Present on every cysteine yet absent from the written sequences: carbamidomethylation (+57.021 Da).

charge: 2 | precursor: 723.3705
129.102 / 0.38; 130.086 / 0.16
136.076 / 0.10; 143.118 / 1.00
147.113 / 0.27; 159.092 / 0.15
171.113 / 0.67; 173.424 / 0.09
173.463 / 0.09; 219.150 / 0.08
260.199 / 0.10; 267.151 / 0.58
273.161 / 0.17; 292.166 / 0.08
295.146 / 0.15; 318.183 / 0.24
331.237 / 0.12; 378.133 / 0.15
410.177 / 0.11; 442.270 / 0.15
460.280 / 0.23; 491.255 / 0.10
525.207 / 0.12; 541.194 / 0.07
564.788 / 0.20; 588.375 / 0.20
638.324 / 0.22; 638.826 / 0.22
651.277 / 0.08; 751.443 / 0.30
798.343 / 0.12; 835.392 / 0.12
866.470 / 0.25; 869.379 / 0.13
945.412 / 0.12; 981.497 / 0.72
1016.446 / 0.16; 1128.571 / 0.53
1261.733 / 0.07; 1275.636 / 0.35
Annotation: 147.113 (y1+); 260.199 (y2+); 331.237 (y3+); 460.280 (y4+); 588.375 (y5+); 751.443 (y6+); 866.470 (y7+); 981.497 (y8+); 491.255 (y8++); 1128.571 (y9+); 564.788 (y9++); 1275.636 (y10+); 638.324 (y10++); 171.113 (b2+); 318.183 (b3+); 129.102 (y1-H2O+); 130.086 (y1-NH3+); 442.270 (y4-H2O+); 143.118 (a2+); 267.151 (int(FF-CO)); 292.166 (int(YK)); 295.146 (int(FF)); 378.133 (int(FDD)); 410.177 (int(FFD)); 541.194 (int(FDDY)); 136.076 (Imm-Y); 638.826 (y10++ 13C)
Top candidate: AVFFDDYKEALK (firm, 99%)
Precursor mass error: +1.8 ppm; Matched intensity: 84%; Protein's organism: Fusobacterium nucleatum; Measured neutral mass: 1444.726 Da

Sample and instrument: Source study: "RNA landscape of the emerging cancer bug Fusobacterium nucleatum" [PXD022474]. Species sampled: Fusobacterium nucleatum subsp. nucleatum ATCC 23726. Proteins alkylated, acetone precipitated and trypsin digested; peptides desalted and analysed by nano LC-MS/MS on an Orbitrap Fusion with PicoView ion source. The digest was prepared with trypsin. Precursors were fragmented using HCD; instrument: Orbitrap Fusion.